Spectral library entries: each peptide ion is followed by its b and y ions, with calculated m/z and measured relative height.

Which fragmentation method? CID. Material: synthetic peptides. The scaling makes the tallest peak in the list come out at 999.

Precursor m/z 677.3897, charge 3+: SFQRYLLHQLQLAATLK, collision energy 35
216.644 20 y4^2
235.108 10 b2
260.197 70 y2
341.669 20 b5^2
361.245 80 y3
363.166 20 b3
398.211 40 b6^2
429.276 20 y8^2
432.282 120 y4
454.753 40 b7^2
493.306 40 y9^2
503.319 260 y5
519.267 90 b4
523.283 789 b8^2
561.835 589 y10^2
587.312 949 b9^2
616.403 350 y6
618.377 140 y11^2
643.854 729 b10^2
682.331 40 b5
707.883 500 b11^2
744.461 500 y7
756.451 120 y13^2
764.425 430 b12^2
795.415 230 b6
799.944 440 b13^2
834.501 50 y14^2
835.462 470 b14^2
857.545 999 y8
885.986 310 b15^2
898.531 160 y15^2
908.499 889 b7
942.528 170 b16^2
972.065 20 y16^2
985.604 599 y9
1045.558 350 b8
1122.663 90 y10
1173.616 20 b9
1235.747 20 y11
1286.700 10 b10

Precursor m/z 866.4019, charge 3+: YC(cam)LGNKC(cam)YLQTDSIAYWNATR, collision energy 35
276.167 50 y2
324.101 50 b2
347.204 70 y3
368.676 20 b6^2
405.698 30 y6^2
437.185 50 b3
441.217 10 y7^2
448.691 20 b7^2
461.247 290 y4
494.207 30 b4
530.223 20 b8^2
541.275 20 y9^2
586.765 40 b9^2
598.788 80 y10^2
608.250 40 b5
647.326 500 y5
649.312 70 y11^2
650.794 80 b10^2
701.318 160 b11^2
713.341 70 y12^2
736.345 160 b6
758.832 150 b12^2
769.884 40 y13^2
802.348 310 b13^2
810.389 729 y6
851.415 220 y14^2
858.890 250 b14^2
881.426 999 y7
894.408 310 b15^2
896.375 30 b7
931.431 40 y15^2
975.940 290 b16^2
994.510 120 y8
995.478 90 y16^2
1052.500 30 y17^2
1059.439 120 b8
1068.979 220 b17^2
1081.010 60 y18^2
1081.542 160 y9
1126.001 50 b18^2
1137.552 90 y19^2
1161.520 200 b19^2
1172.523 90 b9
1196.569 100 y10
1212.043 120 b20^2
1217.568 20 y20^2
1297.617 100 y11
1300.581 40 b10
1401.629 30 b11
1425.676 20 y12

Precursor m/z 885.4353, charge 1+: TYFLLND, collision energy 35
265.118 50 b2
361.172 60 y3
412.187 250 b3
474.256 140 y4
525.271 440 b4
621.324 400 y5
638.355 999 b5
752.398 899 b6
784.388 90 y6

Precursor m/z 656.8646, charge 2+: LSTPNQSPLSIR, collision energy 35
288.203 22 y2
375.235 44 y3
457.756 11 y8^2
506.283 999 y9^2
556.807 779 y10^2
585.372 187 y5
600.323 22 y11^2
641.325 22 b6
672.404 176 y6
728.357 22 b7
800.462 132 y7
914.505 44 y8
938.494 22 b9
1011.558 230 y9
1112.606 22 y10
1138.610 11 b11

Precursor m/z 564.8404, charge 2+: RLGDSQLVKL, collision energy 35
260.197 210 y2
270.192 30 b2
329.169 20 b6^2
359.265 60 y3
385.711 50 b7^2
435.246 40 b8^2
442.241 240 b4
472.349 10 y4
486.790 10 y9^2
499.293 110 b9^2
529.273 30 b5
657.331 110 b6
687.440 150 y6
770.416 330 b7
869.484 999 b8
997.579 30 b9

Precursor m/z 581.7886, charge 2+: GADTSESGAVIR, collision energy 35
175.119 110 y1
244.093 90 b3
288.203 460 y2
345.140 320 b4
387.271 480 y3
409.722 10 y8^2
432.173 280 b5
458.309 200 y4
460.246 80 y9^2
515.330 779 y5
517.759 360 y10^2
561.215 390 b6
602.362 999 y6
648.247 360 b7
705.269 90 b8
731.405 809 y7
776.306 280 b9
818.437 759 y8
875.374 460 b10
919.484 240 y9
988.458 380 b11
1034.511 70 y10

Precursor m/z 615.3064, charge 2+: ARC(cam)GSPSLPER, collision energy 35
175.119 90 y1
228.146 120 b2
304.162 20 y2
349.695 30 y6^2
388.176 60 b3
393.211 20 y7^2
401.214 450 y3
415.203 30 b8^2
445.198 50 b4
501.737 50 y9^2
514.298 170 y4
528.251 40 b10^2
532.230 160 b5
579.788 70 y10^2
601.330 90 y5
629.282 30 b6
698.383 749 y6
716.314 130 b7
785.415 150 y7
829.398 999 b8
842.437 300 y8
926.451 30 b9
1002.467 539 y9
1055.494 829 b10